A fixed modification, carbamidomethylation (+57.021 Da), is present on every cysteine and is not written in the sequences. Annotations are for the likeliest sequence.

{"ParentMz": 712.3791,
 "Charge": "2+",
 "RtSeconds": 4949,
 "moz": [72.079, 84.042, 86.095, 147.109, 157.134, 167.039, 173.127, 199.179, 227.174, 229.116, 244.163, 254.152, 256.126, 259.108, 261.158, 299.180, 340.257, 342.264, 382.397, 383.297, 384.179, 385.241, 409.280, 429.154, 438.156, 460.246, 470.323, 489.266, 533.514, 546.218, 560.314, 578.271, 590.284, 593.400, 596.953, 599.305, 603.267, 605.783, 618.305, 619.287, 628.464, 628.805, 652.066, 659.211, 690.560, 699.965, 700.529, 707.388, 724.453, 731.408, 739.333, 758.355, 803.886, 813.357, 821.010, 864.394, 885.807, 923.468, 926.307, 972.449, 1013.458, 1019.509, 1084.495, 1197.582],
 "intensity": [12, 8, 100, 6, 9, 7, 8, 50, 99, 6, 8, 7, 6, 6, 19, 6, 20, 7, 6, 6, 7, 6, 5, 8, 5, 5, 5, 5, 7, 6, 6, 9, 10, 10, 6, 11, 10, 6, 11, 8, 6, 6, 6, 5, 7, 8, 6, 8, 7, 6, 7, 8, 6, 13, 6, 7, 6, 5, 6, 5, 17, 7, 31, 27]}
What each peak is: 261.158 [y2]; 813.357 [y6]; 1013.458 [y8]; 1084.495 [y9]; 1197.582 [y10]; 599.305 [y10²⁺]; 227.174 [b2]; 340.257 [b3]; 590.284 [y10-H2O²⁺]; 593.400 [b6-H2O]; 724.453 [b7-H2O]; 199.179 [a2]; 385.241 [int(LIAS)]; 86.095 [immonium L/I]
Peptide candidates:
1. ILIASIMEEYNK	highly likely
Elemental formula: C64H106N14O20S | Precursor mass error: +0.6 ppm | Intensity explained: 55% | Bonds covered: 5 of 11 | From protein: dihydropyrimidine dehydrogenase (NADP(+)) (L484_019329, W9RAZ6) | Observed mass: 1422.744 Da

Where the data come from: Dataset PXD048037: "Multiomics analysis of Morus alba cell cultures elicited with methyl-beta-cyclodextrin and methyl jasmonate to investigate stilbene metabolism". The sample derives from Morus alba. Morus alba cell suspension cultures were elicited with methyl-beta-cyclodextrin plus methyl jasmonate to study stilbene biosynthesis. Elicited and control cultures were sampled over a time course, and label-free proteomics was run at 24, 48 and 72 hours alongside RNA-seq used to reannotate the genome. Lyophilized cells washed, phenol protein extraction, methanol/ammonium acetate precipitation, trypsin digestion, C18 cleanup; Agilent 1290 UHPLC with AdvanceBio Peptide mapping column, 3-40% ACN gradient, 6550 iFunnel Q-TOF, Auto MS/MS top 20, label-free. The sample: material: suspension culture cells; extract: total protein, phenol extraction, tryptic digest. Proteins were proteolysed with trypsin. These are CID spectra acquired on 6550 iFunnel Q-TOF LC/MS.